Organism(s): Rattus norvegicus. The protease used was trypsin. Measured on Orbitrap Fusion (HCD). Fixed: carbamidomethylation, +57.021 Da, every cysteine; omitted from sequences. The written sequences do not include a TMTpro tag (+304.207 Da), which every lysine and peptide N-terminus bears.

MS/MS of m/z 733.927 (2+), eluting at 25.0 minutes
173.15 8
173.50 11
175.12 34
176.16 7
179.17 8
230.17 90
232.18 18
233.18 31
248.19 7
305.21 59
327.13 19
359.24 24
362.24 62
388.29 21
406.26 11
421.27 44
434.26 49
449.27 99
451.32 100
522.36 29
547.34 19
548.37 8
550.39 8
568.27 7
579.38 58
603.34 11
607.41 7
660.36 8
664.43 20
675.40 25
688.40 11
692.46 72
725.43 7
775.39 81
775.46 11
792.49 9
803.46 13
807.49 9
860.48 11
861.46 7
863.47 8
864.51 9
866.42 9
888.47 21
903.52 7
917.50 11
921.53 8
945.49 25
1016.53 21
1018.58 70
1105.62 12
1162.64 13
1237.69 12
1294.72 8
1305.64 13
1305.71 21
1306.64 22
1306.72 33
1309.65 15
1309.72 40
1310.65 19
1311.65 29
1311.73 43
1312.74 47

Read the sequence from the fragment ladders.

From precursor m/z 733.927 and charge 2+, the neutral mass comes to 1465.839 Da.

We read the y series from the C-terminus, starting from water plus a proton (19.018):
y1 451.32: +432.30 = K(+304.21)
y2 522.36: +71.04 = A
y3 579.38: +57.02 = G
y4 692.46: +113.08 = L/I
y5 807.49: +115.03 = D
y6 864.51: +57.02 = G
y7 921.53: +57.02 = G
y8 1018.58: +97.05 = P
y9 1105.62: +87.04 = S
End of the y ladder to MH+: 361.23 = G with the terminal +304.21

b series read N-terminus first; origin at a proton (1.007):
b1 362.24: +361.23 = G with the terminal +304.21
b2 449.27: +87.03 = S
b4 603.34: +154.07 = a gap consistent with G + P
b5 660.36: +57.02 = G
b6 775.39: +115.03 = D
b7 888.47: +113.08 = L/I
b8 945.49: +57.02 = G
b9 1016.53: +71.04 = A
Gap between the last b ion and the whole peptide (MH+, less water): 432.31 = K(+304.21)

The matching peptide is GSPGGDLGAK; 1465.839 Da is its calculated mass. These steps cannot tell L from I.

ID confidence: 99%
Interpreted peaks:
| m/z | ion |
|---|---|
| 305.21 | tag ion |
| 327.13 | internal PGGD |
| 362.24 | b1 |
| 421.27 | a2 |
| 449.27 | b2 |
| 451.32 | y1 |
| 522.36 | y2 |
| 579.38 | y3 |
| 603.34 | b4 |
| 660.36 | b5 |
| 692.46 | y4 |
| 775.39 | b6 |
| 807.49 | y5 |
| 860.48 | a7 |
| 864.51 | y6 |
| 888.47 | b7 |
| 903.52 | y7-H2O |
| 917.50 | a8 |
| 921.53 | y7 |
| 945.49 | b8 |
| 1016.53 | b9 |
| 1018.58 | y8 |
| 1105.62 | y9 |